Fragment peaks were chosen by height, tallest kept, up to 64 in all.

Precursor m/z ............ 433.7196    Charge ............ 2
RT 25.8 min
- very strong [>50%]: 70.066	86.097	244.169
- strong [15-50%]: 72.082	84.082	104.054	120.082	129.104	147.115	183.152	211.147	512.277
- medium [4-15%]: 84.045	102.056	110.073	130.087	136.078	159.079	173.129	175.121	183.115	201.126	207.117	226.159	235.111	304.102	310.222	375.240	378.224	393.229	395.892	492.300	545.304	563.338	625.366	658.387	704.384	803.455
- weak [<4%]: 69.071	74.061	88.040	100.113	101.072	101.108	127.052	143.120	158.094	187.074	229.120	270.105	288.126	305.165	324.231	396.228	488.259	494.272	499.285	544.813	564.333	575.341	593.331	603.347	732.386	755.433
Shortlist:
* GDMAVAFR: 65%
Observed mass: 865.425 Da
Fragment matches: 175.12 is y1, 393.23 is y3, 492.30 is y4, 563.34 is y5, 304.10 is b3, 158.09 is y1-NH3, 305.17 is y2-NH3, 72.08 is immonium V, 88.04 is immonium D, 104.05 is immonium M, 120.08 is immonium F

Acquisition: The sample analysed here came from Homo sapiens. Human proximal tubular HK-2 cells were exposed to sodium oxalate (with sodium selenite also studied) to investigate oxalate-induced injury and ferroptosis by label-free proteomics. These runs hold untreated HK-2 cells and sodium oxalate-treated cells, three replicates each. The sample: strain: HK-2; material: cells. Proteolytic enzyme: trypsin. Precursors were fragmented using HCD; instrument: Q Exactive.